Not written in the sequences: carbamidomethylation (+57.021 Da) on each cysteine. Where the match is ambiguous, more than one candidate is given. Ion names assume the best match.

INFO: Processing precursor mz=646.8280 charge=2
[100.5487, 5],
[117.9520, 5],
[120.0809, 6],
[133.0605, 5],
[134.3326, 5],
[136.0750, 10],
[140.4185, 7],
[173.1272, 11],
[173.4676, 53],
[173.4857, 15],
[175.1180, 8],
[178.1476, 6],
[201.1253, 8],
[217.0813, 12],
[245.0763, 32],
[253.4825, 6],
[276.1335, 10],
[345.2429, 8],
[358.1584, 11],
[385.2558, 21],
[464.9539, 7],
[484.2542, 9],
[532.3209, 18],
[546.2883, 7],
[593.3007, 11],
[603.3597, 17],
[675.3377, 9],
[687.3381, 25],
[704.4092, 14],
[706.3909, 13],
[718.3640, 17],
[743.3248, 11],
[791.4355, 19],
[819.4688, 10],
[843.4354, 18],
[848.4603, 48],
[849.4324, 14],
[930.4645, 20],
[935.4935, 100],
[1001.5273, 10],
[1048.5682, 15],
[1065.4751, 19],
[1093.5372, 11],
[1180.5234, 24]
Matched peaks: 175.1180 is y1, 385.2558 is y3, 532.3209 is y4, 603.3597 is y5, 704.4092 is y6, 791.4355 is y7, 848.4603 is y8, 935.4935 is y9, 1048.5682 is y10, 245.0763 is b2, 358.1584 is b3, 743.3248 is b8-H2O, 217.0813 is a2, 120.0809 is immonium F
Call: DELSGSTAFPLR
Probability correct: 99%
Other candidates: n/a
PTMs: none
Elemental formula: C56H89N15O20
Monoisotopic mass: 1291.6408 Da
Error: +0.5 ppm
Backbone bonds with an ion: 9 of 11
Species: Schizosaccharomyces japonicus
Measured neutral mass: 1291.641 Da
Termini: one end was not made by the enzyme

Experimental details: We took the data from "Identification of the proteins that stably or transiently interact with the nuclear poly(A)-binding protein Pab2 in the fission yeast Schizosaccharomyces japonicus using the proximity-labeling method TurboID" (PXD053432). The sample analysed here came from Schizosaccharomyces japonicus. Sample details: material: vegetative cells; genotype: Pab2-TurboID fusion; treatment: bait: Pab2-TurboID proximity labeling; extract: streptavidin enrichment of biotinylated proteins. Enzymatic digestion was performed using trypsin. The instrument was Orbitrap Fusion, and the fragmentation method was HCD.